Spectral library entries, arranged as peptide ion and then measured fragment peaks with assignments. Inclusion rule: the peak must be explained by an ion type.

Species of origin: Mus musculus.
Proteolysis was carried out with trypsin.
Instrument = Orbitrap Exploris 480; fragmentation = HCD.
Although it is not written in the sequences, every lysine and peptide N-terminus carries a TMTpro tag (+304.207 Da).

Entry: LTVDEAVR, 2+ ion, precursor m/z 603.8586
143.12 35 AV-CO internal
157.11 30 y1-H2O
158.09 134 y1-NH3
171.11 39 AV internal
175.12 759 y1
201.09 39 EA internal
217.08 25 DE-CO internal
245.08 62 DE internal
257.16 128 y2-NH3
274.19 34 y2
305.22 61 tag ion
316.12 75 DEA internal
316.15 59 TVD internal
328.20 64 y3-NH3
345.23 312 y3
390.31 82 a1
418.30 161 b1
445.20 28 TVDE internal
456.26 83 y4-H2O
457.24 32 y4-NH3
474.27 999 y4
501.34 26 b2-H2O
519.35 148 b2
572.27 44 y5-NH3
589.30 57 y5
594.85 52 parent-H2O 2+
600.41 22 b3-H2O
618.42 107 b3
688.36 72 y6
733.45 444 b4
789.42 166 y7
834.49 55 a5
862.49 294 b5
905.53 32 a6
933.53 206 b6
Chance of being right: 99%

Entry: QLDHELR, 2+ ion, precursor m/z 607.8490
175.12 383 y1
288.21 410 y2
305.22 101 tag ion
382.14 49 DHE internal
399.73 68 b4 2+
417.25 69 y3
433.28 210 b1
464.25 152 b5 2+
495.22 66 LDHE internal
537.28 57 y4-NH3
554.31 999 y4
661.39 423 b3
927.49 79 b5
Chance of being right: 90%

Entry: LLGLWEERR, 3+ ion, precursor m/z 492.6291
159.09 724 Imm-W
166.11 349 y2 2+
175.12 999 y1
221.63 104 y3-H2O 2+
230.64 218 y3 2+
305.22 383 tag ion
314.19 136 y2-NH3
331.22 212 y2
390.31 233 a1
418.30 665 b1
443.24 183 y3-NH3
473.25 108 y7 2+
529.79 171 y8 2+
531.39 331 b2
572.28 379 y4-NH3
588.41 795 b3
589.31 113 y4
601.27 99 WEER internal
701.49 319 b4
758.36 310 y5-NH3
775.39 184 y5
871.45 99 y6-NH3
928.47 497 y7-NH3
945.49 262 y7
1041.55 422 y8-NH3
1058.58 146 y8
Chance of being right: 99%